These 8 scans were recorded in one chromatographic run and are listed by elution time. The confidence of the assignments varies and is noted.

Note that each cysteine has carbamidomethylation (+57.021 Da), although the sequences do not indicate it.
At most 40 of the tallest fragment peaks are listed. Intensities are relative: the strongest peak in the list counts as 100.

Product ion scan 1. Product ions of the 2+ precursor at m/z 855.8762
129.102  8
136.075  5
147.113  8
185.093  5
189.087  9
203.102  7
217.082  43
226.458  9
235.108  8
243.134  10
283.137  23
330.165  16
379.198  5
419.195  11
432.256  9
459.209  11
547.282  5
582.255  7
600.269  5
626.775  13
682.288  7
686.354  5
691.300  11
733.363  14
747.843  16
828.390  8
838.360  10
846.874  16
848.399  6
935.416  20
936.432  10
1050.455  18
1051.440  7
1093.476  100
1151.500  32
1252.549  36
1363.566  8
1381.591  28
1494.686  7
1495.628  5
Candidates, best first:
- SEIETTDSDWDREK	0.99
Elemental formula: C70H107N19O31
Intensity explained: 62%
Stretches of unproven order: S1-E2, R12-E13
Explained peaks:
- 147.11: y_1
- 432.26: y_3
- 547.28: y_4
- 733.36: y_5
- 848.40: y_6
- 935.42: y_7
- 1050.46: y_8
- 1151.50: y_9
- 1252.55: y_10
- 626.78: y_10^2
- 1381.59: y_11
- 691.30: y_11^2
- 1494.69: y_12
- 747.84: y_12^2
- 217.08: b_2
- 330.17: b_3
- 459.21: b_4
- 129.10: y_1-H2O
- 1363.57: y_11-H2O
- 682.29: y_11-H2O^2
- 189.09: a_2
- 846.87: p-H2O^2
- 185.09: internal TT-H2O
- 203.10: internal TT
- 243.13: internal EI

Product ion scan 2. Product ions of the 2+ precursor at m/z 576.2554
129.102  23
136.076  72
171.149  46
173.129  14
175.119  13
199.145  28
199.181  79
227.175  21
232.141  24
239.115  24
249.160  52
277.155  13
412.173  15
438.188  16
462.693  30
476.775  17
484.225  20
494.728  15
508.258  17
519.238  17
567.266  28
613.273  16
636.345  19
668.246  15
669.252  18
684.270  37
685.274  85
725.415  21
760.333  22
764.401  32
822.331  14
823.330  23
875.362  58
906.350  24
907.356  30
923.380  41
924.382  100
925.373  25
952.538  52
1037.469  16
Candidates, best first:
- YLDFEHDGR	0.90
Elemental formula: C51H70N14O17
Intensity explained: 26%
Stretches of unproven order: H6-D7
Explained peaks:
- 175.12: y_1
- 232.14: y_2
- 484.23: y_4
- 613.27: y_5
- 760.33: y_6
- 875.36: y_7
- 438.19: y_7^2
- 494.73: y_8^2
- 277.16: b_2
- 249.16: a_2
- 136.08: Imm-Y

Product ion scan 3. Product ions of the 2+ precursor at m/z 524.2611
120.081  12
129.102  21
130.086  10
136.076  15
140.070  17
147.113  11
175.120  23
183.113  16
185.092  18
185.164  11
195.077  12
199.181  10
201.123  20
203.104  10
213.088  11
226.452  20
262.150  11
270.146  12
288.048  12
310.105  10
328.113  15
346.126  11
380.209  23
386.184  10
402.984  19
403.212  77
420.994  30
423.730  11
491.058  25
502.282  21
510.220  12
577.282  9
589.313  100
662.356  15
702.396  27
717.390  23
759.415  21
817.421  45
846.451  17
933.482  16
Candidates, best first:
- ETDLSVPMR	0.99
Elemental formula: C43H74N12O16S
Intensity explained: 48%
Stretches of unproven order: E1-T2, P7-M8
Explained peaks:
- 175.12: y_1
- 403.21: y_3
- 502.28: y_4
- 589.31: y_5
- 702.40: y_6
- 817.42: y_7
- 346.13: b_3
- 386.18: y_3-NH3
- 213.09: b_2-H2O
- 328.11: b_3-H2O
- 203.10: a_2
- 183.11: internal LS-H2O
- 201.12: internal LS

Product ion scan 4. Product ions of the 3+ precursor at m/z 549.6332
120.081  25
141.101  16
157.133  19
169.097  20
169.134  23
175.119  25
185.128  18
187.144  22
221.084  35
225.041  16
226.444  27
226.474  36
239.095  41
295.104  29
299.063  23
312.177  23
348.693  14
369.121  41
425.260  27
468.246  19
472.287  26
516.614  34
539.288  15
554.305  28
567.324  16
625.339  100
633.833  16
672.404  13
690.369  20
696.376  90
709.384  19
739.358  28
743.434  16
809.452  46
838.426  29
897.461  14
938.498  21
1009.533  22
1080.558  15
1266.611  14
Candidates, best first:
- VPALADAAELAAELHR	0.99
Elemental formula: C72H119N21O23
Intensity explained: 58%
Stretches of unproven order: V1-A3, A5-D6
Explained peaks:
- 175.12: y_1
- 312.18: y_2
- 425.26: y_3
- 554.31: y_4
- 625.34: y_5
- 696.38: y_6
- 348.69: y_6^2
- 809.45: y_7
- 938.50: y_8
- 1009.53: y_9
- 1080.56: y_10
- 633.83: y_12^2
- 690.37: y_13^2
- 567.32: b_6
- 709.38: b_8
- 838.43: b_9
- 169.13: a_2
- 141.10: internal PA-CO
- 157.13: internal AL-CO
- 169.10: internal PA
- 185.13: internal AL
- 468.25: internal PALAD

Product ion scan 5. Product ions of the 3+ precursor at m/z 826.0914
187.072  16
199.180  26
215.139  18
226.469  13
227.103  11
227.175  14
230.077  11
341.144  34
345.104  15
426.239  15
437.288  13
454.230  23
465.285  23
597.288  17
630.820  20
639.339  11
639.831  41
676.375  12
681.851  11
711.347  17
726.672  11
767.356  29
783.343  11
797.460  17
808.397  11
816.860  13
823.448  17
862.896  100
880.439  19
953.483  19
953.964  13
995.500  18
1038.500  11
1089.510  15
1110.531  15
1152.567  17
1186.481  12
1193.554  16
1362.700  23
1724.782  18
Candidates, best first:
- ELAESSPSIVTPLNSAIGYEEAAK	0.60
Explained peaks:
- 767.36: y_7
- 880.44: y_8
- 1038.50: y_10
- 1152.57: y_11
- 1362.70: y_13
- 681.85: y_13^2
- 783.34: b_8-H2O
- 995.50: b_10-H2O
- 215.14: a_2
- 426.24: internal TPLN

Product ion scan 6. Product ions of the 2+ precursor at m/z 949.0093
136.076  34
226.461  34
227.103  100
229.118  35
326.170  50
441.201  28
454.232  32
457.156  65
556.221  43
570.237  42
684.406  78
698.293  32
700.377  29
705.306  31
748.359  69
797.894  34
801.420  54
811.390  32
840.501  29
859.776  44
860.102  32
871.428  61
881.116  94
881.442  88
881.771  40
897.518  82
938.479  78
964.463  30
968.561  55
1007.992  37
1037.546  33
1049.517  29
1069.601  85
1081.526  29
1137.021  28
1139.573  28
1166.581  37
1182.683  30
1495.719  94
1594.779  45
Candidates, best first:
- QLTDEQLTAGGVGPELIR	0.90
Elemental formula: C81H137N23O29
Intensity explained: 28%
Stretches of unproven order: Q1-Q6, G11-V12, G13-R18
Explained peaks:
- 684.41: y_6
- 840.50: y_8
- 897.52: y_9
- 968.56: y_10
- 1069.60: y_11
- 1182.68: y_12
- 326.17: b_3-NH3
- 441.20: b_4-NH3
- 570.24: b_5-NH3
- 698.29: b_6-NH3
- 811.39: b_7-NH3
Probable second peptide in the scan: DDPEVQFSWFVDDVEVHTAQTQPR/3 at m/z 949.10, with b_4 457.16, y_6 700.38, y_7 801.42, y_8 938.48, y_9 1037.55, y_13 1495.72, y_14 1594.78

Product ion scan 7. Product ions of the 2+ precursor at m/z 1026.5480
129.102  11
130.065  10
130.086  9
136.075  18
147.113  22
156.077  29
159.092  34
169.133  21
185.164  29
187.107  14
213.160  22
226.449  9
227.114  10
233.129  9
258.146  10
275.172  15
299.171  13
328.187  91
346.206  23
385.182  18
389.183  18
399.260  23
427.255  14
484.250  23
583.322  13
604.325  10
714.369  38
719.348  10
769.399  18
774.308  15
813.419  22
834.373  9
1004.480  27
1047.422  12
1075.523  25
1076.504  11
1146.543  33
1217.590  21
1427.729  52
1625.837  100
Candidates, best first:
- LVDVPTPLAAAGIDDCLVGR	0.99
Elemental formula: C89H150N24O29S
Intensity explained: 58%
Stretches of unproven order: L1-V2, P5-T6, P7-L8, G12-I13, C16-R20
Explained peaks:
- 604.33: y_5
- 719.35: y_6
- 834.37: y_7
- 1004.48: y_9
- 1075.52: y_10
- 1146.54: y_11
- 1217.59: y_12
- 1427.73: y_14
- 714.37: y_14^2
- 1625.84: y_16
- 813.42: y_16^2
- 213.16: b_2
- 328.19: b_3
- 427.26: b_4
- 185.16: a_2
- 399.26: a_4

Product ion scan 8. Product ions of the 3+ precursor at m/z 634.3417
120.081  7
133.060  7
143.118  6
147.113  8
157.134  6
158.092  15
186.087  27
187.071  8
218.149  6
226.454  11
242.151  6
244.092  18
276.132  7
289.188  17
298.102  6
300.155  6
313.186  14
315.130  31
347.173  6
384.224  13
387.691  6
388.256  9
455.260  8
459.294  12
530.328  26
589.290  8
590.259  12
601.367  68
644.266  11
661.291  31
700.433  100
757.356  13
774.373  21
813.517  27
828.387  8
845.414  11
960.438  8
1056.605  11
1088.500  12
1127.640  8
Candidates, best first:
- NAEFQALADQIVAAAVAAK	0.99
Elemental formula: C84H137N23O27
Intensity explained: 92%
Stretches of unproven order: N1-A2, F4-Q5
Explained peaks:
- 147.11: y_1
- 218.15: y_2
- 289.19: y_3
- 388.26: y_4
- 459.29: y_5
- 530.33: y_6
- 601.37: y_7
- 700.43: y_8
- 813.52: y_9
- 1056.61: y_11
- 1127.64: y_12
- 186.09: b_2
- 315.13: b_3
- 590.26: b_5
- 661.29: b_6
- 774.37: b_7
- 845.41: b_8
- 960.44: b_9
- 1088.50: b_10
- 298.10: b_3-NH3
- 644.27: b_6-NH3
- 757.36: b_7-NH3
- 828.39: b_8-NH3
- 158.09: a_2
- 187.07: internal AD
- 242.15: internal QI
- 244.09: internal DQ
- 276.13: internal FQ
- 300.16: internal LAD
- 313.19: internal QAL
- 347.17: internal FQA
- 384.22: internal QALA
- 120.08: Imm-F

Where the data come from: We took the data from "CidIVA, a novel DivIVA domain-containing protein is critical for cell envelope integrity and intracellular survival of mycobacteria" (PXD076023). The study examines the function of DivIVA-domain proteins of Mycobacterium smegmatis, here the interaction partners of Msm5083 in lipid biogenesis. Anti-FLAG immunoprecipitates from a strain expressing 3XFLAG-tagged Msm5083 and from a control strain carrying the empty 3XFLAG vector, both grown 12 h, were compared in four biological replicates each. The enzyme used for digestion was trypsin. MS instrument: orbitrap | fragmentation: HCD.